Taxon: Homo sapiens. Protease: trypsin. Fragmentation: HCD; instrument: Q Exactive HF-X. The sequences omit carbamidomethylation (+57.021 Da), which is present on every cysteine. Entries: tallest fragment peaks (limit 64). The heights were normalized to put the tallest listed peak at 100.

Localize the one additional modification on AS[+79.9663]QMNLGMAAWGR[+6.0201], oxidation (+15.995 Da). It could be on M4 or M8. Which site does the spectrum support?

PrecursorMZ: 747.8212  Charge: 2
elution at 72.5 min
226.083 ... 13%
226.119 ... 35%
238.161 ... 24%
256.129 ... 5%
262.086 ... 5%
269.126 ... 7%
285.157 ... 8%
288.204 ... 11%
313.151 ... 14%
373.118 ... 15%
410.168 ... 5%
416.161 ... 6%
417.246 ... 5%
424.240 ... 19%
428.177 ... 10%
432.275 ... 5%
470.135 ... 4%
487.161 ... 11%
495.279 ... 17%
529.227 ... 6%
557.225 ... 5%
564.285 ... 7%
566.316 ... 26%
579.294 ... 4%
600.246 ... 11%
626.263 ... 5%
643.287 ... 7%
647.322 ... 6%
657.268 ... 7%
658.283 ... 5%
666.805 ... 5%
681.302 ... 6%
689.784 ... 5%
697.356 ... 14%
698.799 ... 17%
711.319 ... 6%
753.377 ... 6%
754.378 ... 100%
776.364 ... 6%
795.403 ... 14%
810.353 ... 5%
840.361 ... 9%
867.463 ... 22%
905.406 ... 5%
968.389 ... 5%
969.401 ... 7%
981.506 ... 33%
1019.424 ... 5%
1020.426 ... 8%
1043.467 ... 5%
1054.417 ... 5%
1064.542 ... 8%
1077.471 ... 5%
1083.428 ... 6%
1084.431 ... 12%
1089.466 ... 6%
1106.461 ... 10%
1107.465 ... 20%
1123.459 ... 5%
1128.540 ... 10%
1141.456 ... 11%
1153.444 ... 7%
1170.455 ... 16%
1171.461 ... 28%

y7 at 754.378, y8 at 867.463 and y9 at 981.506 can be explained by M4 but not by M8. So it is M4: AS[+79.9663]QM[+15.9949]NLGMAAWGR[+6.0201].

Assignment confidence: 0.99
Peaks accounted for:
ion	m/z
y2	238.16
b3-H3PO4	269.13
internal-NLG	285.16
b4-H3PO4	416.16
y3	424.24
y4	495.28
y5	566.32
b6-H3PO4	643.29
y6	697.36
y7	754.38
y8	867.46
y9	981.51
y10-CH4SO	1064.54
y10	1128.54